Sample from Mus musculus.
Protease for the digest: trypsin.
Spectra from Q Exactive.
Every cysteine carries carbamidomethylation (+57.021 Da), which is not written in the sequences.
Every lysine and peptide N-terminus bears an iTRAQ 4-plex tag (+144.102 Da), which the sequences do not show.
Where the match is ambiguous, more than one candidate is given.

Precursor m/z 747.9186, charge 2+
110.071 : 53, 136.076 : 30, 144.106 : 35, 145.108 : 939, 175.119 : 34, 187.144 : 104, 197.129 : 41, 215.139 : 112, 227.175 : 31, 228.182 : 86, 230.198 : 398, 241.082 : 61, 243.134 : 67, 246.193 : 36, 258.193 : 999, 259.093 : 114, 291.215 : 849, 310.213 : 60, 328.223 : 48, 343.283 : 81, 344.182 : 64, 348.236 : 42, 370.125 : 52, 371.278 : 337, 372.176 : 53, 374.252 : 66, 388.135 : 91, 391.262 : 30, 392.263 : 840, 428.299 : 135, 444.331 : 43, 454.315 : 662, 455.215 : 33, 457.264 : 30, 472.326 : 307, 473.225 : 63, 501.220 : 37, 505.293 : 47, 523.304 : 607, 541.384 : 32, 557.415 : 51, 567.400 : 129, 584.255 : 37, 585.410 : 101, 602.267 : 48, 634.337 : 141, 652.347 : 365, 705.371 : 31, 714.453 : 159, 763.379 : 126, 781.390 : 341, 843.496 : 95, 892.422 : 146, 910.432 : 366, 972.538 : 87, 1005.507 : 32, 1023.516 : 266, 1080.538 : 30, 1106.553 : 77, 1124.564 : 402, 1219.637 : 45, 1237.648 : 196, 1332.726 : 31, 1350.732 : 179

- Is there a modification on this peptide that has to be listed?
  Modifications to report: none.

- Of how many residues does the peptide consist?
  10 amino acid residues.

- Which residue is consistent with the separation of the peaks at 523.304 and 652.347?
  The spacing of 129.043 matches glutamate (E), whose residue mass is 129.043.

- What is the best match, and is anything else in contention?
  LITLEEEMTK (prob. 99%)

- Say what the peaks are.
  145.11,whole tag
187.14,int(IT-28)
197.13,int(IT-18)
215.14,int(IT)
230.20,a_1
241.08,int(EE-18)
243.13,int(LE)
258.19,b_1
259.09,int(EE)
291.22,y_1
310.21,int(ITL-18)
328.22,int(ITL)
343.28,a_2
344.18,int(TLE)
370.13,int(EEE-18)
371.28,b_2
372.18,int(LEE)
374.25,y_2-18
388.14,int(EEE)
392.26,y_2
444.33,a_3
454.32,b_3-18
457.26,int(ITLE)
472.33,b_3
473.23,int(TLEE)
501.22,int(LEEE)
505.29,y_3-18
523.30,y_3
557.42,a_4
567.40,b_4-18
585.41,b_4
634.34,y_4-18
652.35,y_4
714.45,b_5
763.38,y_5-18
781.39,y_5
843.50,b_6
892.42,y_6-18
910.43,y_6
972.54,b_7
1005.51,y_7-18
1023.52,y_7
1106.55,y_8-18
1124.56,y_8
1219.64,y_9-18
1237.65,y_9

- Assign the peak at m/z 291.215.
  For m/z 291.215, the assignment is y_1: the last residue (K), charge 1+.